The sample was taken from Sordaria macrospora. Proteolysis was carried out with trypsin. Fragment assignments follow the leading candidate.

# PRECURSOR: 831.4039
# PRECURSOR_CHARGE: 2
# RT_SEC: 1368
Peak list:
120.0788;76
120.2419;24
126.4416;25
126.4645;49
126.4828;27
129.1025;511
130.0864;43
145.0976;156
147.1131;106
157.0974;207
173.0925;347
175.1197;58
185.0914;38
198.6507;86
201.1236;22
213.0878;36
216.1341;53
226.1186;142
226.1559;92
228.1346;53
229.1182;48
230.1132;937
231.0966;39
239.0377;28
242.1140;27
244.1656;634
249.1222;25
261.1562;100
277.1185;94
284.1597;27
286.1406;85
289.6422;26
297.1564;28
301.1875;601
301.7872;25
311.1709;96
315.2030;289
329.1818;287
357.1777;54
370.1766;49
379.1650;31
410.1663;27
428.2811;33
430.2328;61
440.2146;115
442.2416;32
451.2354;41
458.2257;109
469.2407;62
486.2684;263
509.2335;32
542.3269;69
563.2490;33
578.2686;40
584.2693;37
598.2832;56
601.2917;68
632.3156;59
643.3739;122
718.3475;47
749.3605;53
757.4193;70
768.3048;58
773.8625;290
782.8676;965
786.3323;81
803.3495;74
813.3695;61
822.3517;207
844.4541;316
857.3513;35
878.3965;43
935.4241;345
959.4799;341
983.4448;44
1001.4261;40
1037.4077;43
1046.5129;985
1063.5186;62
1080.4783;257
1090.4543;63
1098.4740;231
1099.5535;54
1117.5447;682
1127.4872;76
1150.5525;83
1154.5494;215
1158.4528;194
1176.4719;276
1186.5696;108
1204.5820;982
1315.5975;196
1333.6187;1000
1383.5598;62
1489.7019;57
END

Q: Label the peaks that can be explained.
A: y1 +K at 147.1131 | y2 +P at 244.1656 | y3 +A at 315.2030 | y4 +L at 428.2811 | y5 +N at 542.3269 | y6 +T at 643.3739 | y7 +N at 757.4193 | y8 +S at 844.4541 | y9 +D at 959.4799 | y10 +S at 1046.5129 | y11 +A at 1117.5447 | y12 +S at 1204.5820 | y13 +E at 1333.6187 | y15 +GV at 1489.7019 | b2 +TA at 173.0925 | b3 +G at 230.1132 | b4 +V at 329.1818 | b5 +E at 458.2257 | y1-H2O at 129.1025 | y1-NH3 at 130.0864 | y2-H2O at 226.1559 | y11-H2O at 1099.5535 | y12-H2O at 1186.5696 | y13-H2O at 1315.5975 | b4-H2O at 311.1709 | b5-H2O at 440.2146 | b7-H2O at 598.2832 | b11-H2O at 1001.4261 | a2 at 145.0976 | a4 at 301.1875 | a5 at 430.2328 | int(GV) at 157.0974 | int(VE-CO) at 201.1236 | int(NL) at 228.1346 | int(VE) at 229.1182 | int(GVE) at 286.1406 | int(AGVE) at 357.1777

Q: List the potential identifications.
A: TAGVESASDSNTNLAPK [0.99]

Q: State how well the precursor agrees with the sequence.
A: Calc. m/z 831.4025, error +1.7 ppm.

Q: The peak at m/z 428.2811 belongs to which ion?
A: The peak at m/z 428.2811 comes from y4, that is, the last 4 residues (LAPK), charge 1+.